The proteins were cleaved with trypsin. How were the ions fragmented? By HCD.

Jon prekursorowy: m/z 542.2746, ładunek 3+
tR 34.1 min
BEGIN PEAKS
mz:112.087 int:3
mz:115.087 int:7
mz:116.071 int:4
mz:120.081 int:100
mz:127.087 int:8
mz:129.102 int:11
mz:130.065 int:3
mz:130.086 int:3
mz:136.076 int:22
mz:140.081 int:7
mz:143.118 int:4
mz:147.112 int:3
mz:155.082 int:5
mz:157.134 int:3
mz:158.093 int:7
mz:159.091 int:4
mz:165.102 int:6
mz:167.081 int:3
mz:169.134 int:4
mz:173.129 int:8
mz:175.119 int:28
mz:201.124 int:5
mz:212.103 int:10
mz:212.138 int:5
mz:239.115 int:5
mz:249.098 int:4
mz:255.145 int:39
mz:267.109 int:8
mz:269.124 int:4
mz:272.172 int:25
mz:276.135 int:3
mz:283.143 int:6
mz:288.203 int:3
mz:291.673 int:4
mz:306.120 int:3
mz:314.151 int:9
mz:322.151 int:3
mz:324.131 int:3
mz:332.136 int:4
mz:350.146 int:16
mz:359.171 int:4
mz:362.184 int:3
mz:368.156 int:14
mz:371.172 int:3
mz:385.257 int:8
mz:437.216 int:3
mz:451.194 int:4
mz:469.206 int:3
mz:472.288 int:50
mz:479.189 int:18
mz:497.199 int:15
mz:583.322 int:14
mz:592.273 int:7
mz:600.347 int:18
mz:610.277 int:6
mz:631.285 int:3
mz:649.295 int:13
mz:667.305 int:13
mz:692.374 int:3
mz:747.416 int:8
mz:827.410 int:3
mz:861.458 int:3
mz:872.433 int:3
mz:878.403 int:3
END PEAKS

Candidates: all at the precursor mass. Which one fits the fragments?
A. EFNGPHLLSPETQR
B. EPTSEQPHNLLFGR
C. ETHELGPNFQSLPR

ETHELGPNFQSLPR, candidate C. Matched b and y ions: 1 for A, 1 for B and 11 for C.

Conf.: 99%
Matched peaks:
* 120.081 = imm F
* 472.288 = y4
* 255.145 = y2-17
* 175.119 = y1
* 272.172 = y2
* 479.189 = b4-18
* 600.347 = y5
* 350.146 = b3-18
* 497.199 = b4
* 368.156 = b3
* 583.322 = y5-17
* 649.295 = b6-18
* 667.305 = b6
* 212.103 = internal PN
* 173.129 = internal SL-28
* 385.257 = y3
* 127.087 = internal GP-28
* 267.109 = internal HE
* 747.416 = y6
* 592.273 = b5-18
* 158.093 = y1-17
* 155.082 = internal GP
* 201.124 = internal SL
* 239.115 = internal TH
* 291.673 = y5-18^2+
* 269.124 = internal GPN
* 359.171 = internal PNF
* 249.098 = internal HE-18
* 112.087 = imm R-17
* 469.206 = a4
* 276.135 = internal FQ
* 878.403 = b8
* 861.458 = y7
* 437.216 = internal HELG